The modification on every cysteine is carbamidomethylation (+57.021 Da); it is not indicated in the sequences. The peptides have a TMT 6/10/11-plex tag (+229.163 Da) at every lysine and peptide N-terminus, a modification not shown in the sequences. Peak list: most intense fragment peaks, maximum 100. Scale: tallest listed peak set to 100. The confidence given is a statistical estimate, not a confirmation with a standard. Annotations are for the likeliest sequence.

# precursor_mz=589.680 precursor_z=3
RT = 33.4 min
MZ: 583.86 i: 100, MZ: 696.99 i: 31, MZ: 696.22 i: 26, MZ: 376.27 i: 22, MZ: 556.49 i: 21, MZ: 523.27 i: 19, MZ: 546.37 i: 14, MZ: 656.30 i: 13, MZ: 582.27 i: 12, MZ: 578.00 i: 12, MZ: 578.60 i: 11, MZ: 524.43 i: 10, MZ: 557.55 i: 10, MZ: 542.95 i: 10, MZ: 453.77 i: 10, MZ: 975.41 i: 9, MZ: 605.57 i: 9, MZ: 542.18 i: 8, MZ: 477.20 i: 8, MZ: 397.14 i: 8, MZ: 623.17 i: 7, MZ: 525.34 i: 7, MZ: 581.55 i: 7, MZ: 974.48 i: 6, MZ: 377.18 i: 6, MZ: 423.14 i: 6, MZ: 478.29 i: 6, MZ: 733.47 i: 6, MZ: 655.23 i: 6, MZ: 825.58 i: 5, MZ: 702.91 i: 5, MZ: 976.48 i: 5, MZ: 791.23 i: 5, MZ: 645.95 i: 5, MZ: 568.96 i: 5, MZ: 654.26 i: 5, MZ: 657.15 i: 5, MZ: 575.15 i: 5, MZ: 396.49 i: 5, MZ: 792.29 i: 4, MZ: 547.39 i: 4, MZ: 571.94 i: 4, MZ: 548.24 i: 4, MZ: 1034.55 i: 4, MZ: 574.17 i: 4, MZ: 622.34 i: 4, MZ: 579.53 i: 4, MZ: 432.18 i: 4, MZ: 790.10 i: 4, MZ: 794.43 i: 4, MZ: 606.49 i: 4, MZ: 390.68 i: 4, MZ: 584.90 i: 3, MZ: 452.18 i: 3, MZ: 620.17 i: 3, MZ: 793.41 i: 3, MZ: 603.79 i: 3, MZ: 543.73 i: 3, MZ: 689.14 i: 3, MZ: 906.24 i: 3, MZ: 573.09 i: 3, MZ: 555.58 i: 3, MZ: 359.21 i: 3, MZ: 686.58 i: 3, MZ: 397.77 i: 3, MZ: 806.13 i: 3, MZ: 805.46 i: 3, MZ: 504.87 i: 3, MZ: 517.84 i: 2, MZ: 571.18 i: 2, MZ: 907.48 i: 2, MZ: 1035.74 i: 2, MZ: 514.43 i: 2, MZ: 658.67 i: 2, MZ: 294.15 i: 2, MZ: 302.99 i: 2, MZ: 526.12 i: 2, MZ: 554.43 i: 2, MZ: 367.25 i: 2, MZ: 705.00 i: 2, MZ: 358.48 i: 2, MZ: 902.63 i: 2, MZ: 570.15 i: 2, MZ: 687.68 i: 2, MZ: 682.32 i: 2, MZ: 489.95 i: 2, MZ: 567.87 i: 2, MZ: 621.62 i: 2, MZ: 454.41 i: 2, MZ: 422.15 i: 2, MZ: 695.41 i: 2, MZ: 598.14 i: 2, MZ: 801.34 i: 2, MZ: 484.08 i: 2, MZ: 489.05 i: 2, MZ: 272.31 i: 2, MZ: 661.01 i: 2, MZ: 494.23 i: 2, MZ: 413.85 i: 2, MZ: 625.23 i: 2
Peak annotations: 583.86 (parent-H2O+++), 696.22 (y8++ or b8++), 376.27 (y1), 582.27 (b6++), 605.57 (y3), 606.49 (y3 isotope)
Interpretation: M[Oxidation]KGELEQTK
ID confidence: 0.80
Other candidates: -

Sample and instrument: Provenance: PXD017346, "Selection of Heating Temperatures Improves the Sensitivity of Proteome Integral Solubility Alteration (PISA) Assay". Sample from Homo sapiens. Conditions of this sample: material: cell line lysate. Enzyme: trypsin. Mass spectrometer: Orbitrap Fusion. Fragmentation method: CID. Low-resolution MS/MS; allow 0.5 m/z on fragment masses.